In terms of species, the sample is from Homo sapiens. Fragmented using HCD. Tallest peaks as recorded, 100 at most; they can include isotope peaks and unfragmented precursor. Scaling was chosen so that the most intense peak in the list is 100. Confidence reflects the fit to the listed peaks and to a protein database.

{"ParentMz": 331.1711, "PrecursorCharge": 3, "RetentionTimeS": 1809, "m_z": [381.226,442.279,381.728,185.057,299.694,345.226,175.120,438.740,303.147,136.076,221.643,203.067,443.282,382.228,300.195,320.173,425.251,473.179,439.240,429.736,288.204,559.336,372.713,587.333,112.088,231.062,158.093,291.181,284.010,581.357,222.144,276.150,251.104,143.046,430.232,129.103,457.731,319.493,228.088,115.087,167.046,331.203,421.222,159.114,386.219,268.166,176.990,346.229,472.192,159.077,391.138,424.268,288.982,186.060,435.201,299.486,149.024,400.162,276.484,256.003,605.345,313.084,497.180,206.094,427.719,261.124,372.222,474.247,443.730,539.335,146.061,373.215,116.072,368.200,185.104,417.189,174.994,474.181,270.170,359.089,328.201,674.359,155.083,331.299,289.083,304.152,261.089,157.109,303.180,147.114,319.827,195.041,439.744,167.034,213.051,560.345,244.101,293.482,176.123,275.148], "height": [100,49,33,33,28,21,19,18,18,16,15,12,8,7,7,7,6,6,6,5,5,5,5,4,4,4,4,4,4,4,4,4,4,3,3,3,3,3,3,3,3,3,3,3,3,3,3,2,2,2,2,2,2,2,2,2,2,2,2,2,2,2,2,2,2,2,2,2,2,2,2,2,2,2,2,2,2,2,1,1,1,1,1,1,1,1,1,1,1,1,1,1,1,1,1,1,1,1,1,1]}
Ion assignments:
381.226,y6++
442.279,y4+
381.728,y6++ 13C
299.694,y5++
345.226,y3+
175.120,y1+
438.740,y7++
136.076,immonium Y
221.643,y4++
203.067,a2+
443.282,y4+ 13C
382.228,y6++ 13C2
300.195,y5++ 13C
320.173,int YR
425.251,y4-NH3+
439.240,y7++ 13C
429.736,y7-H2O++
288.204,y2+
372.713,y6-NH3++
112.088,immonium R-NH3
231.062,b2+
158.093,y1-NH3+
291.181,y5-NH3++
581.357,y5-NH3+
222.144,y4++ 13C
268.166,int PGL
346.229,y3+ 13C
424.268,y4-H2O+
435.201,int DYR
474.247,int YRPG
373.215,y6-NH3++ 13C
328.201,y3-NH3+
155.083,int PG
157.109,y1-H2O+
439.744,y7++ 13C2
213.051,b2-H2O+
176.123,y1+ 13C
Peptide call: DDYRPGLR
Posterior probability: 99%
Other contenders: none in contention
Chemical formula: C42H66N14O14
Theoretical neutral mass: 990.4883 Da
Precursor mass error: +3.2 ppm
Bond coverage: 7 of 7
Precursor neutral mass: 990.491 Da
Residues whose order the peaks leave open: none